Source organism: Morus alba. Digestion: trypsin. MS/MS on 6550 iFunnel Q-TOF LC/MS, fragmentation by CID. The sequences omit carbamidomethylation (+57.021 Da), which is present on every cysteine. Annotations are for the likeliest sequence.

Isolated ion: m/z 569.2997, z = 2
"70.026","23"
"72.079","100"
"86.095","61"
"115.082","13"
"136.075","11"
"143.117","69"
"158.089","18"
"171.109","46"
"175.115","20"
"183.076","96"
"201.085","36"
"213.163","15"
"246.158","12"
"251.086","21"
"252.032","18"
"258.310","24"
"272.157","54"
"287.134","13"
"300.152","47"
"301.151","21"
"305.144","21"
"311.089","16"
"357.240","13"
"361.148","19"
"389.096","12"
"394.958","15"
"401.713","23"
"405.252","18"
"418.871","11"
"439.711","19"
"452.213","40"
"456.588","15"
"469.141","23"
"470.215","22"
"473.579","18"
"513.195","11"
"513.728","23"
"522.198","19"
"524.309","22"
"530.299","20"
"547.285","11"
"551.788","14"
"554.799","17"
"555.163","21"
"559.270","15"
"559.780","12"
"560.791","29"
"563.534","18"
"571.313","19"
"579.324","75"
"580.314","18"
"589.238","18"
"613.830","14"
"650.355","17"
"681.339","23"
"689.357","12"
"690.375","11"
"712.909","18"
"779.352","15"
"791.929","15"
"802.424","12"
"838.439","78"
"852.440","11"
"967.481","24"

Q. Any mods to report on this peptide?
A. Yes, as follows: acetylation on the N-terminus.

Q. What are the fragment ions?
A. [(175.115, "y1"), (246.158, "y2"), (579.324, "y5"), (650.355, "y6"), (838.439, "y8"), (201.085, "b2"), (300.152, "b3"), (559.270, "b6"), (779.352, "b8"), (158.089, "y1-NH3"), (183.076, "b2-H2O"), (470.215, "b5-H2O"), (272.157, "a3"), (560.791, "precursor-NH3^2"), (72.079, "imm(V)"), (86.095, "imm(L/I)"), (136.075, "imm(Y)")]

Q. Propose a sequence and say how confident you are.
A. (ac)-SAVSTAGYLAR
Confidence: high, 99%

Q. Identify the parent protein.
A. NADH dehydrogenase [ubiquinone] 1 beta subcomplex subunit 9 (L484_004478, W9R9D4, Morus notabilis), residues 2 to 12.

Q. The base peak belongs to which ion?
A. m/z 72.079 is assigned as imm(V), that is, the immonium ion of valine.

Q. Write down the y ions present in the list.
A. y1, y2, y5, y6 and y8.